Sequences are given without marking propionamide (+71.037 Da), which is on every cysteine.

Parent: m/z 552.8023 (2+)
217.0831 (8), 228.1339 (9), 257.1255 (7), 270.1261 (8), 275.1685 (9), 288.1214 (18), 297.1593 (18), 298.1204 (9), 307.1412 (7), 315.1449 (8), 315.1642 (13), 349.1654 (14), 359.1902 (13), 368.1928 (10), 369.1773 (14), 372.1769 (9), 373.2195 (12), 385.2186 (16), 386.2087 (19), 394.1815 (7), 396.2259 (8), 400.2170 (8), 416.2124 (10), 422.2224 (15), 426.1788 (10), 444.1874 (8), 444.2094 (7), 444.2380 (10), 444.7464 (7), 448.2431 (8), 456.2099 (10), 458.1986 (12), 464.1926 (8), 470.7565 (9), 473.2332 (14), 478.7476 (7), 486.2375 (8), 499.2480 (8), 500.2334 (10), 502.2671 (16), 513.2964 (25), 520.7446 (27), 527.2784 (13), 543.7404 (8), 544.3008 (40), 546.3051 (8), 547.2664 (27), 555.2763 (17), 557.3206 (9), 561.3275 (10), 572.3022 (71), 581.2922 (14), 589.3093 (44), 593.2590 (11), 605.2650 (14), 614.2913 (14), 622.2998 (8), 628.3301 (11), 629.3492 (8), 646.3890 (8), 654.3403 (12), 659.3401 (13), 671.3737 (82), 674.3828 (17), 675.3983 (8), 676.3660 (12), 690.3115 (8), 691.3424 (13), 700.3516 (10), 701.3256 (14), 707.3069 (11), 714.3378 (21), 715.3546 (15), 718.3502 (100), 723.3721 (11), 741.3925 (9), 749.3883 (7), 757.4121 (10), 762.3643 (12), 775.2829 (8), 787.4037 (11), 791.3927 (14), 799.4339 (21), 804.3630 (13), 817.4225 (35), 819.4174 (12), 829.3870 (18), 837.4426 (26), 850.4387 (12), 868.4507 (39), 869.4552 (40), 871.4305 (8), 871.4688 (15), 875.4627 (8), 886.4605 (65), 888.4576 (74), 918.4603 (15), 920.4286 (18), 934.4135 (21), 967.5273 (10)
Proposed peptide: TKENVVQSVT
Posterior probability: 99%
Chemical formula: C46H81N13O18
Precursor error: +7.0 ppm
Intensity explained: 27%
Bonds covered: 8 of 9
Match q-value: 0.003
From protein: Gamma-synuclein (SNCG, O76070)
Precursor neutral mass: 1103.590 Da
Cleavage: one end was not made by the enzyme
Order not fixed by the main ion series: V9-T10
Fragment annotation: 315.1642 VQS internal, 359.1902 b3, 400.2170 b7^2, 416.2124 y4-H2O, 456.2099 b4-NH3, 473.2332 b4, 502.2671 y9^2, 555.2763 b5-NH3, 572.3022 b5, 654.3403 b6-NH3, 671.3737 b6, 799.4339 b7, 868.4507 b8-H2O, 869.4552 b8-H2O isotope, 875.4627 y8, 886.4605 b8, 967.5273 b9-H2O

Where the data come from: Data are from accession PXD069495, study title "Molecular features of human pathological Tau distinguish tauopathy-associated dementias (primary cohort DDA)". Organism of origin: Homo sapiens. Recorded for this sample: material: cerebral cortex; clinical group: Alzheimer disease; extract: sarkosyl-insoluble fraction. Proteins were subjected to digestion with trypsin. What were the spectra measured on? timsTOF Pro.